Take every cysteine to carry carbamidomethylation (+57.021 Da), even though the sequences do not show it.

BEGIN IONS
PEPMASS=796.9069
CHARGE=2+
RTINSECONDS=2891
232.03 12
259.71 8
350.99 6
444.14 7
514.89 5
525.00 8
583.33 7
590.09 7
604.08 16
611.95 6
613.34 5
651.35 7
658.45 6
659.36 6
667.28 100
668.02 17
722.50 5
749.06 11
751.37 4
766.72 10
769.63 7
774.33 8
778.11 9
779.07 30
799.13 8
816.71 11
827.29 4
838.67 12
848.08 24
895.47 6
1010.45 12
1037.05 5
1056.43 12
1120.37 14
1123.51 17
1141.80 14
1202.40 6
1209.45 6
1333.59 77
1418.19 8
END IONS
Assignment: CVPILDETETIFR - confident, 99%
Molecular formula: C70H113N17O23S | Calculated monoisotopic mass: 1591.7916 Da | Mass error: +4.8 ppm | Share of listed intensity explained: 45% | Protein match: CBS domain-containing protein (C8U37_11751, A0A2T5IF51) | Neutral mass: 1591.799 Da
Ions assigned: 895.47 y7, 1010.45 y8, 1123.51 y9, 1333.59 y11, 667.28 y11²⁺, 583.33 b5, 827.29 b7, 658.45 y11-H2O²⁺, 232.03 a2

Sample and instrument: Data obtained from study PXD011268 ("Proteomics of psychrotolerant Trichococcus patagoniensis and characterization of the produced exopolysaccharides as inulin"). Sample origin: Trichococcus patagoniensis. Recorded for this sample: strain: DSM 18806T; material: cells; treatment: growth at 30 °C; extract: French press lysate, in-gel tryptic digest; fraction: gel slice d. Proteins were digested with trypsin. Instrument: LTQ Orbitrap (fragmentation by CID). Fragment masses are of low resolution, good to about 0.5 m/z.